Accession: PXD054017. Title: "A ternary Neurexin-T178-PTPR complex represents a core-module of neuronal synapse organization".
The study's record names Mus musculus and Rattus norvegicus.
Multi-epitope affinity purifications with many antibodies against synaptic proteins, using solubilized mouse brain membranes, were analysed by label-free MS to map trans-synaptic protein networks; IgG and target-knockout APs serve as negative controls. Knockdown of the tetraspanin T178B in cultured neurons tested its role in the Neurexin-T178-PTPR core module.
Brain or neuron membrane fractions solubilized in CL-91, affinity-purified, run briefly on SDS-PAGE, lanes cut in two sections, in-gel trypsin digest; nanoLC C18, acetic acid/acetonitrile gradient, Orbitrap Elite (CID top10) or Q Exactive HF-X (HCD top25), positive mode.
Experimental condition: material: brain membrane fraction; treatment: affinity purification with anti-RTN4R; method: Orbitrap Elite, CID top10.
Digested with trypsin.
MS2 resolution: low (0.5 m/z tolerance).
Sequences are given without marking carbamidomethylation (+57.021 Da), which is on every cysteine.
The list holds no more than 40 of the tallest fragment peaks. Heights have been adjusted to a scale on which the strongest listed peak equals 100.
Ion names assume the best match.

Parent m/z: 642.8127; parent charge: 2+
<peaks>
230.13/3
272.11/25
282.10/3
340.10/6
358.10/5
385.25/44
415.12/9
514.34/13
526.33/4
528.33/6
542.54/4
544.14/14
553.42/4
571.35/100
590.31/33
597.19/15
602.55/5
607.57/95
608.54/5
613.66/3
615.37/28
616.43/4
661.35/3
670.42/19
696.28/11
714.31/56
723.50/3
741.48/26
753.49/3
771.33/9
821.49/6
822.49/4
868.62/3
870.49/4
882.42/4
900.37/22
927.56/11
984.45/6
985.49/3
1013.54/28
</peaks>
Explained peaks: 571.35 y5+, 714.31 b8+, 385.25 y3+, 615.37 b7+, 1013.54 b11+, 741.48 y7+, 272.11 y2+, 900.37 b10+, 670.42 y6+, 597.19 b7-H2O+, 544.14 b6+, 514.34 y4+, 696.28 b8-H2O+, 927.56 y9+, 771.33 b9+, 415.12 b5+, 528.33 y10++, 340.10 b4-H2O+, 358.10 b4+, 526.33 b6-H2O+, 616.43 b7+ isotope, 882.42 b10-H2O+, 870.49 y8+, 553.42 y5-H2O+, 230.13 b3+, 723.50 y7-H2O+
Peptide: [Formyl]-GGSQGEAVGELPR (prob. 0.85); alternatively another sequence or form (prob. 0.15)
Modified residues: formylation on the N-terminus
Chemical formula: C52H85N17O21
Share of listed intensity explained: 73%
From protein: 2',3'-cyclic-nucleotide 3'-phosphodiesterase (Cnp, P16330)
Location: 356-368
Species: Mus musculus
Order taken from the database: G1-S3, P12-R13